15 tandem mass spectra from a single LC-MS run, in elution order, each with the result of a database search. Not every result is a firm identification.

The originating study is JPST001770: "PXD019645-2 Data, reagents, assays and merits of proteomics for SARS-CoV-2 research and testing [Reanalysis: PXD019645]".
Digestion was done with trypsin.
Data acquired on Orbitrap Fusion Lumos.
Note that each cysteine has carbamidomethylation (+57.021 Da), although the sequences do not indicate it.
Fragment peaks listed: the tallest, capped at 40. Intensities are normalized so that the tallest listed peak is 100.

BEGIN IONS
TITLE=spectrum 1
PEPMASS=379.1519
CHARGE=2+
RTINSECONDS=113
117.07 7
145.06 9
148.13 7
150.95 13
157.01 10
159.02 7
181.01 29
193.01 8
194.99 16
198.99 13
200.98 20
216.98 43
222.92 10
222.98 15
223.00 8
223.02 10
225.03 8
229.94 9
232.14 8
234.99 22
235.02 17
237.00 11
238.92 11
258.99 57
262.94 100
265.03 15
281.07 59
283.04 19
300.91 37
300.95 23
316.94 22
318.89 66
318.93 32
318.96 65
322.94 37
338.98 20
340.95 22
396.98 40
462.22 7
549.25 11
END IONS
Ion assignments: y5-CH4SO (549.25); b2 (145.06); y2 (232.14); a2 (117.07); y4-CH4SO (462.22)
Best match: SGSM[Oxidation]M[Oxidation]GR (confidence 90%)

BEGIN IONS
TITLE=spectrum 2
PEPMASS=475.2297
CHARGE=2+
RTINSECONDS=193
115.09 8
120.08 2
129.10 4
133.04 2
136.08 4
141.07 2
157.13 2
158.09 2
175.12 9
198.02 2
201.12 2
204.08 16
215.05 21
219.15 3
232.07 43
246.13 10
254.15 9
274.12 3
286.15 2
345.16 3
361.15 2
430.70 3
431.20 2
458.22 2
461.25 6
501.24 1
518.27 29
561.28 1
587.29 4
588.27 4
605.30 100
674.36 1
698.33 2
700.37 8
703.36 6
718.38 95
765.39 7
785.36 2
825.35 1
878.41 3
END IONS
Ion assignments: y6 (605.30); y7 (718.38); b2 (232.07); y5 (518.27); a2 (204.08); internal CL-CO (246.13); y1 (175.12); y7-H2O (700.37); y4 (461.25); y6-H2O (587.29); y6-NH3 (588.27); b3 (345.16); y8 (878.41); internal CL (274.12); y8-H2O^2+ (430.70); imm C(cam) (133.04); y2-NH3 (286.15); internal CLS (361.15); y8-NH3^2+ (431.20); internal LS (201.12); y1-NH3 (158.09); y5-NH3 (501.24)
Best match: ACLSGGTQR (confidence 99%)

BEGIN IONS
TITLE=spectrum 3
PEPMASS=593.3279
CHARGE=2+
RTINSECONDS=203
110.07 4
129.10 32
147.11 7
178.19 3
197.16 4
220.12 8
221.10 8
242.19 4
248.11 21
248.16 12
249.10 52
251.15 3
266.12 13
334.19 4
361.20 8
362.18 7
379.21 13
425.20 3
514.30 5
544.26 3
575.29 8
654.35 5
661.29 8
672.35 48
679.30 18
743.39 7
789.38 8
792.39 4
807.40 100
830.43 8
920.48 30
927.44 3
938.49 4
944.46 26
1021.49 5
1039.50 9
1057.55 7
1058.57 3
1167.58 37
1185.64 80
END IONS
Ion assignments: precursor (1185.64); y6 (672.35); y1-H2O (129.10); b9-H2O (920.48); y9 (944.46); y2 (248.16); y8 (830.43); y5 (575.29); y7 (743.39); y10 (1057.55); y1 (147.11); b5 (514.30); y6-H2O (654.35); b9 (938.49); b2 (242.19); internal PPTE (425.20); y9-NH3 (927.44)
Best match: KINSAPPTETK (confidence 99%)

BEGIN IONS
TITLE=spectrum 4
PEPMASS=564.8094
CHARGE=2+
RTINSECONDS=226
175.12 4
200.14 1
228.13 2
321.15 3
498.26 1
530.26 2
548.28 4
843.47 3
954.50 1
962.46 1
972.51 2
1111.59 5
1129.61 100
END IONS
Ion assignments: y1 (175.12); y8 (843.47); y9 (972.51); b9 (954.50)
Best match: REPIQASTAR (confidence 90%)

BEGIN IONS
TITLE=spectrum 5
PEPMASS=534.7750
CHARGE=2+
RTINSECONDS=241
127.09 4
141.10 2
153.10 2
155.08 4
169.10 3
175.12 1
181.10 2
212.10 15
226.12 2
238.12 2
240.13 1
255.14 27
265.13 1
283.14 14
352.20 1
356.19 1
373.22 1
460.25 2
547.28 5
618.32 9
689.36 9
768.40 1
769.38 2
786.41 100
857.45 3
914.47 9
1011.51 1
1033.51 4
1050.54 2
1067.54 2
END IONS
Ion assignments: y8 (786.41); a4 (255.14); b3 (212.10); b4 (283.14); y10 (914.47); y6 (618.32); y7 (689.36); y5 (547.28); a2 (127.09); b2 (155.08); y9 (857.45); internal AP (169.10); y8-NH3 (769.38); internal PGA (226.12); y4 (460.25); internal AP-CO (141.10); y3-NH3 (356.19); internal APA (240.13); y11 (1011.51); b4-H2O (265.13); y3 (373.22); y8-H2O (768.40); y1 (175.12)
Best match: GPGAPAASSPTR (confidence 99%)

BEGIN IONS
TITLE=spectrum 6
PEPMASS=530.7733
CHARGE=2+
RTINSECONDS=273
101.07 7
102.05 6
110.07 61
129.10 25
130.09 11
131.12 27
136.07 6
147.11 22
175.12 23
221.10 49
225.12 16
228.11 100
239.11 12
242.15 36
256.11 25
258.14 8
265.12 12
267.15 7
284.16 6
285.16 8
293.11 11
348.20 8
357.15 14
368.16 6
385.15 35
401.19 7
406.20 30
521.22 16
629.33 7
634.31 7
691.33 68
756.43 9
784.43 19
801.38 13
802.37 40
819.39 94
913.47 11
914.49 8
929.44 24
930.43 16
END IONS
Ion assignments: y8 (819.39); y7 (691.33); y8-NH3 (802.37); b2 (242.15); y4 (406.20); y9-H2O (929.44); y1 (175.12); b2-NH3 (225.12); y5 (521.22); y9-NH3 (930.43); y8-H2O (801.38); y6 (634.31); y8-H2O^2+ (401.19); imm Q (101.07)
Best match: LQQGLDSGSR (confidence 99%)

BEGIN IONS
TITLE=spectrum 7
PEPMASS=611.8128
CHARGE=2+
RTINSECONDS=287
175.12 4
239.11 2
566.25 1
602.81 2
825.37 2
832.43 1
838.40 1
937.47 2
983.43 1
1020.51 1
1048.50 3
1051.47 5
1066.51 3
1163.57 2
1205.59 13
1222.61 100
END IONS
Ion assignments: precursor (1222.61); y1 (175.12); y9 (1066.51); b9 (1048.50); precursor-H2O^2+ (602.81); y8 (937.47); a9 (1020.51); b7 (832.43); y7 (838.40)
Best match: REVFQTASER (confidence 90%)

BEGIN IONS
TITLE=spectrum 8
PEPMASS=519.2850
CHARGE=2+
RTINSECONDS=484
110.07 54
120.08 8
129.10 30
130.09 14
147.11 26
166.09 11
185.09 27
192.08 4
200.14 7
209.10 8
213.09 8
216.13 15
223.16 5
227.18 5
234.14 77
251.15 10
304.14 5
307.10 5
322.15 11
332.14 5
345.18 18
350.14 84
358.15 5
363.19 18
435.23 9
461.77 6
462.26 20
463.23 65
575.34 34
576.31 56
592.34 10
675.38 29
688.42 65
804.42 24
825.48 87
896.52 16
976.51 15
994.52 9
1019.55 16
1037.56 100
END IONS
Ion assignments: precursor (1037.56); b3 (350.14); y2 (234.14); y6 (688.42); b4 (463.23); imm H (110.07); y5 (575.34); y1-H2O (129.10); b6 (675.38); internal PD-CO (185.09); y1 (147.11); b7 (804.42); y3 (363.19); y3-H2O (345.18); y2-H2O (216.13); y1-NH3 (130.09); a3 (322.15); a4 (435.23); internal PD (213.09); b3-H2O (332.14)
Best match: HPDLVLESK (confidence 65%) / HPDLVLSEK (confidence 10%) / something else (confidence 25%)

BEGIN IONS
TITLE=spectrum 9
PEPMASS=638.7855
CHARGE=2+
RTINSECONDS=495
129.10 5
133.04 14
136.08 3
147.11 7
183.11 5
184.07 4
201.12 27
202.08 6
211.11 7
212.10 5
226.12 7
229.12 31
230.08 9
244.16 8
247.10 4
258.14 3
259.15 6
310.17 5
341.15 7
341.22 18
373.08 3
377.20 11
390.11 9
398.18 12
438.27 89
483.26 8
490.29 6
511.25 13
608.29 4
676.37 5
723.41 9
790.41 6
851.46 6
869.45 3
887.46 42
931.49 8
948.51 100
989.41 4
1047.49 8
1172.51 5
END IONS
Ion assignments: y7 (887.46); imm C(cam) (133.04); y3 (377.20); b2 (230.08); b3 (390.11); y8 (1047.49); y1 (147.11); a2 (202.08); y4 (490.29); y6 (790.41); y5 (676.37); y1-H2O (129.10); y2-H2O (258.14); b3-NH3 (373.08); y7-H2O (869.45)
Best match: NDCPNWITEK (confidence 99%)
Another precursor seems to contribute: EVVPQDGIPPPK/2 at m/z 638.35, with b2 (229.12); y2 (244.16); y3 (341.22); y4 (438.27); y8 (851.46); y9 (948.51)

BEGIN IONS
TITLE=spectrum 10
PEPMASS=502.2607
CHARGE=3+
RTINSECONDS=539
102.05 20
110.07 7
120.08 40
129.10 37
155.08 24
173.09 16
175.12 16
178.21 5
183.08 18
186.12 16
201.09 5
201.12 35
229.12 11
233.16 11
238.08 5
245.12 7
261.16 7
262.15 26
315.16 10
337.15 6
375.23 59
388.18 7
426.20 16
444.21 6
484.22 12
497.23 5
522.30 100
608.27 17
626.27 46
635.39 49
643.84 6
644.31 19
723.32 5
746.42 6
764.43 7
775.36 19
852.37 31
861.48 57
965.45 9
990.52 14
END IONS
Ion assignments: y4 (522.30); y3 (375.23); y7 (861.48); y5 (635.39); b6-H2O (626.27); imm F (120.08); internal LS (201.12); b8-H2O (852.37); y2 (262.15); a1 (102.05); b2-H2O (183.08); a2 (173.09); y1 (175.12); internal GK (186.12); y8 (990.52); internal LF-CO (233.16); internal EGK (315.16); b9-H2O (965.45); y2-NH3 (245.12); internal LF (261.16); y6 (764.43); y6-H2O (746.42); y11-H2O^2+ (643.84); internal EGKE (444.21); b2 (201.09); b5-H2O (497.23)
Best match: EAEGKEPELFLSR (confidence 99%)

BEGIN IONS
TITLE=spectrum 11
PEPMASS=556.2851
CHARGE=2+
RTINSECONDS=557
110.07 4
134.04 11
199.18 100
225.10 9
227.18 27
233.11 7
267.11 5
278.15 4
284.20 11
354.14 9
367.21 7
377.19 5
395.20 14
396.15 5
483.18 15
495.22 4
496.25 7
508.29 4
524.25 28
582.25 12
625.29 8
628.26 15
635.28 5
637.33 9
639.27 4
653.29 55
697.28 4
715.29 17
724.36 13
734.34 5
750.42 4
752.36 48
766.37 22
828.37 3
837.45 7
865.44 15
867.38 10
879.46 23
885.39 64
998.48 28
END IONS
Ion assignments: a2 (199.18); y8 (885.39); y9 (998.48); b2 (227.18); b8 (879.46); y6 (715.29); internal SHEE (483.18); y5 (628.26); internal GISH (395.20); y1 (134.04); b3 (284.20); y8-H2O (867.38); internal SHE (354.14); internal SH (225.10); y2 (233.11); internal HEE (396.15); internal HE (267.11); imm H (110.07); y6-H2O (697.28); b7 (750.42); y7 (828.37)
Best match: ILGISHEEVD (confidence 99%)

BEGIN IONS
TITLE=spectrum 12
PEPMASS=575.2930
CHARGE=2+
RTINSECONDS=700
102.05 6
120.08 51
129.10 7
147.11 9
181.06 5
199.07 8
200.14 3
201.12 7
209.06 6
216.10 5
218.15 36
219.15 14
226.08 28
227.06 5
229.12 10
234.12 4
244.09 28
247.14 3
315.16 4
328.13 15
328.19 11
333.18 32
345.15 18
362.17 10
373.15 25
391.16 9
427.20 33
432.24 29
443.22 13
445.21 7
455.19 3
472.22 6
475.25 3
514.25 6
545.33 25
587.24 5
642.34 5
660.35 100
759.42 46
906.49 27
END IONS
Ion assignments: y6 (660.35); imm F (120.08); y7 (759.42); y2 (218.15); y3 (333.18); y4 (432.24); b2 (244.09); b2-H2O (226.08); y8 (906.49); b3-H2O (373.15); y5 (545.33); internal FV-CO (219.15); internal DIVD (443.22); internal VDI (328.19); internal FVD (362.17); internal DI (229.12); b3 (391.16); y1 (147.11); y1-H2O (129.10); y2-NH3 (201.12); b4-H2O (472.22); a1 (102.05); b5-H2O (587.24); a2 (216.10); b2-NH3 (227.06); y6-H2O (642.34); y3-H2O (315.16); internal FV (247.14); y2-H2O (200.14); internal FVDI (475.25)
Best match: ENFVDIVDAK (confidence 99%)

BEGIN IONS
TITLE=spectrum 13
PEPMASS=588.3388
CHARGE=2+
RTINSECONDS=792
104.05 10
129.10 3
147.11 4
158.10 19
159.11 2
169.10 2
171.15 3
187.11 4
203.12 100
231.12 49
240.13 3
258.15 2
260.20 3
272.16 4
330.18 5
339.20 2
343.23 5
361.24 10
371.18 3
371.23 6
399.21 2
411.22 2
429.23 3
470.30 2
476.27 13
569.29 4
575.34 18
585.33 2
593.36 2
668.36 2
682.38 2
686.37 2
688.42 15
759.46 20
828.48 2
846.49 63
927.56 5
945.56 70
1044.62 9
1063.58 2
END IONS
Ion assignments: a2 (203.12); y9 (945.56); y8 (846.49); b2 (231.12); y7 (759.46); y5 (575.34); y6 (688.42); y4 (476.27); imm M (104.05); y3 (361.24); y10 (1044.62); y7-H2O^2+ (371.23); y9-H2O (927.56); b3 (330.18); y3-H2O (343.23); y1 (147.11); internal SAI (272.16); internal VS (187.11); internal VSA-H2O (240.13); y2 (260.20); y1-H2O (129.10); internal IVDT (429.23); y8-H2O (828.48); internal VS-CO (159.11); internal VSA (258.15); internal VS-H2O (169.10)
Best match: MVVSAIVDTLK (confidence 99%)

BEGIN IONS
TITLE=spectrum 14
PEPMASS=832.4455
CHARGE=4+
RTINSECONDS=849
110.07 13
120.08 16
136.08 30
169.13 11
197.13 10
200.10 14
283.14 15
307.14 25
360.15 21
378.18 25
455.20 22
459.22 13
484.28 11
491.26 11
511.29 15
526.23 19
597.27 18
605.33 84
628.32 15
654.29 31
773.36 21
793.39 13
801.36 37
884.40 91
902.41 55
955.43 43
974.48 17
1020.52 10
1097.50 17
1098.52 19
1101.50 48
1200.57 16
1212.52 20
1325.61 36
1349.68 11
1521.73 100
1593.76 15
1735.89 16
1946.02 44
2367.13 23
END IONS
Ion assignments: y18 (1946.02); y16 (1735.89); b6 (511.29); imm H (110.07); y7 (793.39); y12 (1349.68); y4 (484.28); y9 (1020.52)
Best match: GPSAVVPSTSTGGVALPITTAIETVNIHGDHSLK (confidence 60%) / something else (confidence 40%)

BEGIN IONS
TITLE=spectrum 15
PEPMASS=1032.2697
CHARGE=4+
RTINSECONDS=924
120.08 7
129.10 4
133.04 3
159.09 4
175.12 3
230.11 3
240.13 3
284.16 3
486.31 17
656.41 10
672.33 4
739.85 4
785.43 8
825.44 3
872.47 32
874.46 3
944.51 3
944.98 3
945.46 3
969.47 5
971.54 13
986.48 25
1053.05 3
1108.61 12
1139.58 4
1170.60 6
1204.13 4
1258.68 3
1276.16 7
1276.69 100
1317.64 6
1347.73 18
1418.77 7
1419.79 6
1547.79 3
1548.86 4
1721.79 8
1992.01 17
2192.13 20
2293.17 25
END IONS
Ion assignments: y12 (1276.69); y8 (872.47); b8 (986.48); y22 (2293.17); y21 (2192.13); y13 (1347.73); y19 (1992.01); y4 (486.31); y9 (971.54); y10 (1108.61); y6 (656.41); b6 (785.43); imm F (120.08); y14 (1418.77); b11 (1317.64); b8-NH3 (969.47); b5 (672.33); imm W (159.09); b2-H2O (240.13); y1 (175.12); y12-H2O (1258.68); y20^2+ (1053.05); imm C(cam) (133.04); internal QT (230.11); y15 (1547.79)
Best match: KELDWLSNPSFCVGSITSLSQQTEAAPAHVSEGLPLTR (confidence 90%)